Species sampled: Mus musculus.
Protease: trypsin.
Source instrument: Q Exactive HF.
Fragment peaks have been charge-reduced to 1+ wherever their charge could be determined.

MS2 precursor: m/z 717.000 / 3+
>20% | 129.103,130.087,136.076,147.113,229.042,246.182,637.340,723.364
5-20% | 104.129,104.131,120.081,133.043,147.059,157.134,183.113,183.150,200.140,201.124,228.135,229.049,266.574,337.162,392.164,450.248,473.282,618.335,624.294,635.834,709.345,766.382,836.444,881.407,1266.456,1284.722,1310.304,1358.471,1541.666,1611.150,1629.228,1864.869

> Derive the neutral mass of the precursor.
First m/z − 1.00728, then × 3: 2147.978 Da.

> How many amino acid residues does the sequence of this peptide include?
Residues: 18.

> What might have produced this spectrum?
1) QAHLC(pam)VLASNC(cam)DEPMYVK 0.90

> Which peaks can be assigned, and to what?
147.113 → y1
246.182 → y2
637.340 → y5
766.382 → y6
881.407 → y7
337.162 → b3
450.248 → b4
624.294 → b5
723.364 → b6
836.444 → b7
129.103 → y1-H2O
130.087 → y1-NH3
392.164 → internal PMY
133.043 → immonium C(cam)
136.076 → immonium Y